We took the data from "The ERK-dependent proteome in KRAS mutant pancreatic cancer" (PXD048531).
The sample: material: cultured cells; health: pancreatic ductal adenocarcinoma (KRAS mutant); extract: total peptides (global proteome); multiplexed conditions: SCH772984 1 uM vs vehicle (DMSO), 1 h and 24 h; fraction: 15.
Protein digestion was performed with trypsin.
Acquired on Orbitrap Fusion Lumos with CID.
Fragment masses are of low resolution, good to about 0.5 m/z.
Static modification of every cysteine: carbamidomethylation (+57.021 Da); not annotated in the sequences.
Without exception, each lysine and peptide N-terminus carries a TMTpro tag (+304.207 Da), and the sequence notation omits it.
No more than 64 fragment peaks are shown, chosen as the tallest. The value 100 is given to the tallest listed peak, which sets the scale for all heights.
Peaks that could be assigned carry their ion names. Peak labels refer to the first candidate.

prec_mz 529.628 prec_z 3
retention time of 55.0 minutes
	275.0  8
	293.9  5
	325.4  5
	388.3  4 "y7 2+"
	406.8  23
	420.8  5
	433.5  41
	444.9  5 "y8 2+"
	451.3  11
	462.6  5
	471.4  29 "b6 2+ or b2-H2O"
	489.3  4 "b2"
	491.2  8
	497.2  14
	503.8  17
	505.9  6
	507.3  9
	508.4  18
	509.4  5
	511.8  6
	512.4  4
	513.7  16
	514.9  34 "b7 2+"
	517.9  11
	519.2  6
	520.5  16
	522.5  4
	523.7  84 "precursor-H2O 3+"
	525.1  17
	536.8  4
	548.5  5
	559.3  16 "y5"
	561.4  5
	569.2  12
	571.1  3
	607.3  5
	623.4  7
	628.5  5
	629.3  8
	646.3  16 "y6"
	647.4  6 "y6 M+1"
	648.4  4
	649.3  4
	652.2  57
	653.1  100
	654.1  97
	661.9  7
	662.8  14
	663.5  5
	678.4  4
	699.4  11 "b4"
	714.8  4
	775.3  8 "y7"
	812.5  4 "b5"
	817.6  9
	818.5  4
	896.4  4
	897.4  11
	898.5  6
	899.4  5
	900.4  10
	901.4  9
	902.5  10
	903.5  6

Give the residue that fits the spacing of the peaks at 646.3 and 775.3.
A residue mass of 129.0, that of glutamate (E), matches the observed gap of 129.0.

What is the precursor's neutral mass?
Take the m/z, subtract 1.00728, multiply what remains by 3, and you get 1585.862 Da.

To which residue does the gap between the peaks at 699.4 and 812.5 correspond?
The interval measures 113.1 and matches leucine or isoleucine (L/I), residue mass 113.1.

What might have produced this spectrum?
SPPLLESPDATR 99%

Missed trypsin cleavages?
It has none.